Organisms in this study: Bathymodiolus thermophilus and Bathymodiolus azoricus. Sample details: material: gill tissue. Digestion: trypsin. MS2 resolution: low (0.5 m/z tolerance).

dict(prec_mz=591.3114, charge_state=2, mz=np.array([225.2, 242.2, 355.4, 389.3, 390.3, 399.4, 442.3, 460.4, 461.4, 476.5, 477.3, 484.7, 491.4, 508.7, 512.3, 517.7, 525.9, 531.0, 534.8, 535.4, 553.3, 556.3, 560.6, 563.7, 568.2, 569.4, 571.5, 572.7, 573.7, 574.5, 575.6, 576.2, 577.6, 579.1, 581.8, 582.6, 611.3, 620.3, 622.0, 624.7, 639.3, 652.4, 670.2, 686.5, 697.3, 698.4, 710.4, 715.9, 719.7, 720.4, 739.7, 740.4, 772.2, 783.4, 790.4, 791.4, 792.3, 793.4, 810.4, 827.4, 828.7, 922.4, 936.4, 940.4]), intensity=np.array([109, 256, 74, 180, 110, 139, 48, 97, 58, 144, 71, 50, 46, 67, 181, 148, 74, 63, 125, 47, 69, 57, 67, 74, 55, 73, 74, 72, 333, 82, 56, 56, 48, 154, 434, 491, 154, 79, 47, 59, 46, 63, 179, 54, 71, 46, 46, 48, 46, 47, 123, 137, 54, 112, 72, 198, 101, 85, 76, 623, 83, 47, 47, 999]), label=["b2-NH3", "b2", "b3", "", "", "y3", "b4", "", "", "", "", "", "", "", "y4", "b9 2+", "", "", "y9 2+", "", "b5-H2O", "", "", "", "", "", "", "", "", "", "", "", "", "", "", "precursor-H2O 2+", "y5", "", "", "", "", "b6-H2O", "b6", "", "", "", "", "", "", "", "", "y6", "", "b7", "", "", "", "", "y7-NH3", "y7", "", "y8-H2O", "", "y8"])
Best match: LQISEVLNHE
Assignment confidence: near certain
Calculated monoisotopic mass: 1180.6088 Da | Precursor error: -0.5 ppm | Explained intensity: 50% | Backbone bonds with an ion: 8 of 9 | Precursor neutral mass: 1180.608 Da | Residues the ladder does not order: N8-H9